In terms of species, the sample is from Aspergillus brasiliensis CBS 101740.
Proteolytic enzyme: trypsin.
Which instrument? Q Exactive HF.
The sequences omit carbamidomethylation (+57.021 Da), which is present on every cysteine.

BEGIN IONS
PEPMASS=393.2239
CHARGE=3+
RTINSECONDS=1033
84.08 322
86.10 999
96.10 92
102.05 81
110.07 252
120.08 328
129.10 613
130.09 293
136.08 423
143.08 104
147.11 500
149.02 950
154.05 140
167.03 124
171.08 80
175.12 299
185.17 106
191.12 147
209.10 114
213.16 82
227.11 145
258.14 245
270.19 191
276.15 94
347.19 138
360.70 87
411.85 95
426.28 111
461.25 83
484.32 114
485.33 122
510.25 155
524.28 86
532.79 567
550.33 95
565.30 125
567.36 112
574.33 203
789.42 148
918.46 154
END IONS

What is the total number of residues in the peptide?
It contains 10 residues.

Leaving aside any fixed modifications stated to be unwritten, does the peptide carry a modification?
No, none to report.

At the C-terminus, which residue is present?
Lysine (K)

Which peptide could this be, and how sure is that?
1. LSRPLTYAEK: near certain, 99%

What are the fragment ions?
84.08 K-NH3 immonium, 86.10 L/I immonium, 102.05 E immonium, 129.10 y1-H2O, 130.09 y1-NH3, 136.08 Y immonium, 147.11 y1, 258.14 y2-H2O, 276.15 y2, 347.19 y3, 510.25 y4, 524.28 y9-NH3^2, 532.79 y9^2, 550.33 b5-NH3, 567.36 b5

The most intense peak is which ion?
m/z 86.10 is identified as L/I immonium, representing the immonium ion of leucine or isoleucine.